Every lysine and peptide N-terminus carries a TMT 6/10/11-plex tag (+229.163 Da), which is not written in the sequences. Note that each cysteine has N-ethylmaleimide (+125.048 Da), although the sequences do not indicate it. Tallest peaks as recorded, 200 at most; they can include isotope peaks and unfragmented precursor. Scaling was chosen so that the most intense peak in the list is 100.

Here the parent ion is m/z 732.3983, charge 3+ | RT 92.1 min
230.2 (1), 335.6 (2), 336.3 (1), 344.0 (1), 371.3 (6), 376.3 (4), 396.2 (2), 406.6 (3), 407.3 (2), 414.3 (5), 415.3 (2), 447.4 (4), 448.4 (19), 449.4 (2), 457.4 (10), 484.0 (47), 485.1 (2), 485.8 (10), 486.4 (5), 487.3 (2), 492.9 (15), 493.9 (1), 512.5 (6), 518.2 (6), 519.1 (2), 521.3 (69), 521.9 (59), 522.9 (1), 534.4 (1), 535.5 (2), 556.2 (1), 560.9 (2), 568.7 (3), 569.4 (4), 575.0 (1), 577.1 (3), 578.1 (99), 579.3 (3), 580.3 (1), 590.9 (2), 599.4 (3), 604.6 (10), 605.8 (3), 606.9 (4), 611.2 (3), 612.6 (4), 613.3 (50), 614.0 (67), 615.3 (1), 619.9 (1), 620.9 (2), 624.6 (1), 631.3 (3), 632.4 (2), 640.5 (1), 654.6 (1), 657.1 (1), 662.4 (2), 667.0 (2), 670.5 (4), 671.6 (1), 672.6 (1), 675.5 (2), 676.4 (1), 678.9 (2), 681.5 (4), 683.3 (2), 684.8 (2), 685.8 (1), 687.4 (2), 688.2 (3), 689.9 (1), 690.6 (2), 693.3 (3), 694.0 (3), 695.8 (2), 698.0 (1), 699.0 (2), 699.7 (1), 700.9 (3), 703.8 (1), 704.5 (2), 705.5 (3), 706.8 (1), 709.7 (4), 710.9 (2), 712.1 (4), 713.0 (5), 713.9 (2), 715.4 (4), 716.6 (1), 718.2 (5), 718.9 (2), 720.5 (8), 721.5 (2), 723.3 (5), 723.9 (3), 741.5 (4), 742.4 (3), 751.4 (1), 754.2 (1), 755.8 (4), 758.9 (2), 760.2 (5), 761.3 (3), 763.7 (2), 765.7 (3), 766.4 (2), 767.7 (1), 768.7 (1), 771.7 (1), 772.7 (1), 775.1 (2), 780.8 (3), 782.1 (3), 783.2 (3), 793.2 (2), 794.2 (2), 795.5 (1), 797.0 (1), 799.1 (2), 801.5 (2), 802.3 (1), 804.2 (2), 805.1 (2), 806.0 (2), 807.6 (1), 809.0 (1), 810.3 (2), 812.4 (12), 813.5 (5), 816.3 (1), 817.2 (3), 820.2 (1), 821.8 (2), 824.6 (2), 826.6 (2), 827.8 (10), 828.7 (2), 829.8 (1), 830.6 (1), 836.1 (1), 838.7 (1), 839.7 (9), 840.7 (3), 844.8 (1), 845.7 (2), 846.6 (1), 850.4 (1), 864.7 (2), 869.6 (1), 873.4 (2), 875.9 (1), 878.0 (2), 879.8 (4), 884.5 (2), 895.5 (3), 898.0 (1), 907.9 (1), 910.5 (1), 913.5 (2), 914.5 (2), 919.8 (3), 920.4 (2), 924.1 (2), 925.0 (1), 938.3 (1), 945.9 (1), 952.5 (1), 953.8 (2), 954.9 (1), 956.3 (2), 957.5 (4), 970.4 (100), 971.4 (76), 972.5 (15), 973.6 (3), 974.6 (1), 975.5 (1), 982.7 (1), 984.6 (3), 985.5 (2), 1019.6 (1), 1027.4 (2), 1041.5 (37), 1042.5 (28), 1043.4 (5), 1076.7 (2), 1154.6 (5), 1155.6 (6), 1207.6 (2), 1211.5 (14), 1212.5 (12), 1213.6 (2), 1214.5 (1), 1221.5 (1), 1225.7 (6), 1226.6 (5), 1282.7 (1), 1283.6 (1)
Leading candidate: IQQAAATAGLAPIELCDR
Assignment confidence: very strong
PTMs: only the fixed ones
Calculated mass: 2194.1619 Da
Explained intensity: 51%
Bonds covered: 11 of 17
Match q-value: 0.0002
Protein match: Methionine--tRNA ligase, mitochondrial (Mars2, Q499X9)
Organism: Mus musculus
Assigned peaks: y3 518.2; y4 631.3; y5 760.2; y7 970.4; y7^2 485.8; y8 1041.5; y10 1211.5; b3 599.4; b5 741.5; b6 812.4; b7^2 457.4; b8 984.6; b8^2 492.9; b9^2 521.3; b11 1225.7; b11^2 613.3; b15^2 839.7; b7-H2O 895.5; b11-H2O^2 604.6; b10^2 or y9^2 578.1; y3 13C 519.1; b6 13C 813.5; y7 13C 971.4; b8 13C 985.5; y8 13C 1042.5; y10 13C 1212.5; b11 13C 1226.6

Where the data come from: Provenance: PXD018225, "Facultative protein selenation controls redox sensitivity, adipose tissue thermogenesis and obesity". This sample is of Mus musculus origin. The study developed a mass spectrometric method to detect selenium incorporated into proteins in place of sulfur, focusing on thermogenic adipose tissue in mice. It examined facultative selenocysteine incorporation at cysteine sites such as UCP1 C253 and the effect of dietary selenium supplementation. The digest was prepared with trypsin. Instrument: LTQ Orbitrap Velos (fragmentation by CID). Fragment masses are of low resolution, good to about 0.5 m/z.